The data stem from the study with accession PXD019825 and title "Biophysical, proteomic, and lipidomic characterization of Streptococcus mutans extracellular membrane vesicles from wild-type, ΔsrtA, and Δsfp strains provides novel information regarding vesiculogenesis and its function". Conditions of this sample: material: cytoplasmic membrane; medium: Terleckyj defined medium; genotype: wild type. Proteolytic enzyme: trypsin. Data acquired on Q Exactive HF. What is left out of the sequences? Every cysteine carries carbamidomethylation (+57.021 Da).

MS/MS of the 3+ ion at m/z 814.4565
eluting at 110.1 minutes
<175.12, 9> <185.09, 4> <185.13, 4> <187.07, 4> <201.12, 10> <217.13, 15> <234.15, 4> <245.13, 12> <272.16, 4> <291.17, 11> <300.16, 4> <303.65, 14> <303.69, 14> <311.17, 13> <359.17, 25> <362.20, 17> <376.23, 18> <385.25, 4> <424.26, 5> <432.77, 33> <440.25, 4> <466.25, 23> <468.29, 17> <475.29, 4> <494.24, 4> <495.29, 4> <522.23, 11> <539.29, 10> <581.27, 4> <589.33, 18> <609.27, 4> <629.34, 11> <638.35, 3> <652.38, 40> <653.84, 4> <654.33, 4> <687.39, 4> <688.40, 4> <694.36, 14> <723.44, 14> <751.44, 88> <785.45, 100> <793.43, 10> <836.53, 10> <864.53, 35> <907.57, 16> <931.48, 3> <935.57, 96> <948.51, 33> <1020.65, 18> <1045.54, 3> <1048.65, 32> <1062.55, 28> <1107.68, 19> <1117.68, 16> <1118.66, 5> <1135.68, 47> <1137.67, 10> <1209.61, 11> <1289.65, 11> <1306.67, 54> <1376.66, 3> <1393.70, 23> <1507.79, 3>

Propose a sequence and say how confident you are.
REPVGLVLAISPFNYPVNLAGSK (99%)

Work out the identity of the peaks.
234.15 y2+; 291.17 y3+; 362.20 y4+; 475.29 y5+; 589.33 y6+; 688.40 y7+; 785.45 y8+; 948.51 y9+; 1062.55 y10+; 1209.61 y11+; 1306.67 y12+; 653.84 y12++; 1393.70 y13+; 539.29 b5+; 652.38 b6+; 751.44 b7+; 376.23 b7++; 864.53 b8+; 432.77 b8++; 935.57 b9+; 468.29 b9++; 1048.65 b10+; 1135.68 b11+; 931.48 y9-NH3+; 466.25 y9-NH3++; 1045.54 y10-NH3+; 1289.65 y12-NH3+; 1376.66 y13-NH3+; 424.26 b8-NH3++; 1117.68 b11-H2O+; 1118.66 b11-NH3+; 836.53 a8+; 907.57 a9+; 1020.65 a10+; 1107.68 a11+; 185.09 int(SP); 185.13 int(LA); 201.12 int(IS); 217.13 int(PF-CO); 245.13 int(PF); 311.17 int(PVN); 359.17 int(PFN); 495.29 int(PVNLA); 522.23 int(PFNY)

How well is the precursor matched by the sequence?
The calculated m/z is 814.4566, so the error is -0.1 ppm.